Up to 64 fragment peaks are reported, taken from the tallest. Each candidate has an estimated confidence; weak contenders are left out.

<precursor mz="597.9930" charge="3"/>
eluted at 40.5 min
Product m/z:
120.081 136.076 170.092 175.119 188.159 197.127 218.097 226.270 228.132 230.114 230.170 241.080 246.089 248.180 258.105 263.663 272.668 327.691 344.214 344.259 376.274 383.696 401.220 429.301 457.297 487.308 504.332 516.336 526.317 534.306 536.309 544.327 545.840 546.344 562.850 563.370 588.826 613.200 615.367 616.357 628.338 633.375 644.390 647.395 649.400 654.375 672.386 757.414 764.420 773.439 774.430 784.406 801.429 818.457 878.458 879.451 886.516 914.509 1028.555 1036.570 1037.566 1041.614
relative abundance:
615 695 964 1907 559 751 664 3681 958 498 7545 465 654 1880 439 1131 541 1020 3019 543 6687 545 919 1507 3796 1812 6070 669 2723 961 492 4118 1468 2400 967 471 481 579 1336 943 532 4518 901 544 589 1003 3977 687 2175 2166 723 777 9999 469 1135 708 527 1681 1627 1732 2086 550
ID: (tmt)-NISQELNMEQK(tmt)
Confidence: 0.99
Modified residues: a TMT 6/10/11-plex tag on the N-terminus and a TMT 6/10/11-plex tag on K11
Chemical formula: C70[13C]8H132N18[15N]2O25S
Calculated mass: 1790.9602 Da
Precursor error: -1.7 ppm
Explained intensity: 68%
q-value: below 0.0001
Source protein: PHD finger protein 14 (PHF14, O94880)
Residues whose order the peaks leave open: none
Fragment annotation:
b5 801.429
whole tag 230.170
y1 376.274
y2 504.332
y3 633.375
b3 544.327
b4 672.386
b2 457.297
b1 344.214
b3-H2O 526.317
y4 764.420
a5 773.439
y2-NH3 487.308
b6 914.509
b7 1028.555
a2 429.301
y3-H2O 615.367
y5 878.458
b4-H2O 654.375
int(LN) 228.132
a4 644.390
b5-NH3 784.406
a3 516.336
int(NM-CO) 218.097
int(NM) 246.089
a6 886.516
int(QE-CO) 230.114
int(QE) 258.105

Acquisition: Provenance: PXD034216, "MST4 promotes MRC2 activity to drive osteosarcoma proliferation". Sample from Homo sapiens. Recorded for this sample: strain: SaOS-2; material: osteosarcoma cells; tmt mix: MST4 overexpression and empty vector control, three replicates each. Digest: trypsin. Fragmentation was carried out by HCD, with Orbitrap Fusion as the instrument.